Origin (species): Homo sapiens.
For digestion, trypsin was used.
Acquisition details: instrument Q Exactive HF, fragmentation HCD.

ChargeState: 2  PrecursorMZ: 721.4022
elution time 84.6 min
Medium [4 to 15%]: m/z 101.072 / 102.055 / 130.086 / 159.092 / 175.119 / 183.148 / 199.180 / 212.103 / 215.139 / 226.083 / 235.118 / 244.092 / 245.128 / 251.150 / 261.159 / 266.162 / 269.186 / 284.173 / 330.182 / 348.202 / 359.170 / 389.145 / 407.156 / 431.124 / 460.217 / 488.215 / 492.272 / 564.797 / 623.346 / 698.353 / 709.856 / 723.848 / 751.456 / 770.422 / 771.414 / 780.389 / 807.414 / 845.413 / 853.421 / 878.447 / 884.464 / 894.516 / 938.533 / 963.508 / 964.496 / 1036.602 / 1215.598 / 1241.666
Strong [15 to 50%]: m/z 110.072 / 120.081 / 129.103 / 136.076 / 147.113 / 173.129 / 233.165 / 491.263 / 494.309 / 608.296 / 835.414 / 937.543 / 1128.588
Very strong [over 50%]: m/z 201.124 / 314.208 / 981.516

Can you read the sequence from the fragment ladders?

The precursor ion (m/z 721.4022, charge 2+) has a neutral mass of 1440.790 Da.

With water plus a proton (19.018) as the starting point, the y ladder from the C-terminus reads:
y1 147.113: +128.095 = K
y2 284.173: +137.060 = H
y4 494.309: +210.136 = a gap that may be L/I + P (this step gives no order)
y5 623.346: +129.037 = E
y6 770.422: +147.076 = F
y7 884.464: +114.042 = N
y8 981.516: +97.052 = P
y9 1128.588: +147.072 = F
y10 1241.666: +113.078 = L/I
What is left from the last y ion to MH+: 200.13 = a gap that may be L/I + S, or T + V (this step gives no order)

From a start of one proton (1.007), the b ions read from the N-terminal end:
b2 201.124: +200.117 = a gap that may be L/I + S, or T + V (this step gives no order)
b3 314.208: +113.084 = L/I

That gives <200.117>LFPNFE<210.136>HK; these steps do not settle the rest. L is written for L/I.

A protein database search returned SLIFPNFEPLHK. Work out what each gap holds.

200.117: SL, 200.116 by calculation
210.136: PL, 210.137 by calculation
Peptide mass: 1440.777 Da (calculated).

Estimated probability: 0.99
Fragment ions: 147.113: y1; 284.173: y2; 494.309: y4; 623.346: y5; 770.422: y6; 884.464: y7; 981.516: y8; 491.263: y8^2+; 1128.588: y9; 564.797: y9^2+; 1241.666: y10; 201.124: b2; 314.208: b3; 129.103: y1-H2O; 130.086: y1-NH3; 266.162: y2-H2O; 963.508: y8-H2O; 964.496: y8-NH3; 173.129: a2; 212.103: internal PN; 233.165: internal IF-CO; 245.128: internal FP; 251.150: internal LH; 261.159: internal IF; 348.202: internal PLH; 359.170: internal FPN; 488.215: internal PNFE; 698.353: internal PNFEPL; 102.055: immonium E; 110.072: immonium H; 120.081: immonium F